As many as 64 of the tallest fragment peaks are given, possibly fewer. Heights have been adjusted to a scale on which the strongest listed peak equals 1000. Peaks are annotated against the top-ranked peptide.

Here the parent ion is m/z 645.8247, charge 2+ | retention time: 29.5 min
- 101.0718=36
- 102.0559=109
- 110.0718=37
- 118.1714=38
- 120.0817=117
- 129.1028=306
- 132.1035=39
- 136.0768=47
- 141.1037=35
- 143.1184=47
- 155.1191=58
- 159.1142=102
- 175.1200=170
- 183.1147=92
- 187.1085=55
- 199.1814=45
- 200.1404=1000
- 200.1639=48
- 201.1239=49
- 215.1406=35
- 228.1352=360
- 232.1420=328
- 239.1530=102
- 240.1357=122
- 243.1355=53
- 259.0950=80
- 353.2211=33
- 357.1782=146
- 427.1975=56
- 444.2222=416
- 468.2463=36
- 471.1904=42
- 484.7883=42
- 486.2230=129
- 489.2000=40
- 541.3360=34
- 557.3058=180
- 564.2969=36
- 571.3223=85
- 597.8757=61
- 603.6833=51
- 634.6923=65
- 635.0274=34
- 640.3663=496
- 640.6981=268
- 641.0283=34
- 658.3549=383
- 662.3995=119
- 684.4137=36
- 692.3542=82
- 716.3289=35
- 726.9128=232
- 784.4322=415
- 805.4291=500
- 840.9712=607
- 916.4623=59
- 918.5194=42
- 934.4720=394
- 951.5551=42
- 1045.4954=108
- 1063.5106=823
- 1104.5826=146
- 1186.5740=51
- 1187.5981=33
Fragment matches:
175.1200 → y1
232.1420 → y2
444.2222 → y4
557.3058 → y5
658.3549 → y6
805.4291 → y7
934.4720 → y8
1063.5106 → y9
228.1352 → b2
357.1782 → b3
486.2230 → b4
427.1975 → y4-NH3
916.4623 → y8-H2O
1045.4954 → y9-H2O
716.3289 → b6-H2O
200.1404 → a2
215.1406 → int. TL
243.1355 → int. IE
259.0950 → int. EE
102.0559 → imm E
120.0817 → imm F
Sequence: NIEEFTLPDGR (firm, 99%)
Modifications: none
Formula: C56H87N15O20
Cleavages seen: 8 of 10
Specificity: one end was not made by the enzyme
Order not shown by the fragments: N1-I2, P8-D9

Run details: The material is from Desulfofundulus sp. TPOSR. Sample conditions: strain: TPOSR (DSM 110707); genome: GCF_011393055.1; material: cells; treatment: methanol (20 mM) as electron donor; time: mid-exponential phase. The protease here was trypsin. Run on Orbitrap Exploris 480, fragmented with HCD.